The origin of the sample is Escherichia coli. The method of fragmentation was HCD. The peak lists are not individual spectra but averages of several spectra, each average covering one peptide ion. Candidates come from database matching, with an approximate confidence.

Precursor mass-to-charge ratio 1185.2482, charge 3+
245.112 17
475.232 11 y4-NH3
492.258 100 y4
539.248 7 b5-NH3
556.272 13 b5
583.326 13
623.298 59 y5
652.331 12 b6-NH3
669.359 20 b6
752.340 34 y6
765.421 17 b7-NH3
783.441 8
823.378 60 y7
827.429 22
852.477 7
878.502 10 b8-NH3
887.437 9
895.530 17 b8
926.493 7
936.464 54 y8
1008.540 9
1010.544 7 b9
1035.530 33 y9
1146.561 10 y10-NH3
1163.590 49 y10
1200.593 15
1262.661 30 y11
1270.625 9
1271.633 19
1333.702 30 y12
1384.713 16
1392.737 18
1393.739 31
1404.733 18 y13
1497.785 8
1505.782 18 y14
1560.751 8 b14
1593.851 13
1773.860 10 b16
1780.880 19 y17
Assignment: LAENQLLLDDSYNANVGSMTAAVQVLAEMPGYR
Match confidence: 99%
Next best: none close
Modified residues: none | Molecular formula: C153H245N41O52S2 | Calculated mass: 3552.7229 Da | Matched intensity: 75% | Cleavages seen: 17 of 32 | Protein: UDP-N-acetylmuramoyl-tripeptide--D-alanyl-D-alanine ligase (murF, P11880) | Location: 322-354 | Residues whose order the peaks leave open: L1-Q5, D10-A14, N15-V16, G17-M19, P30-R33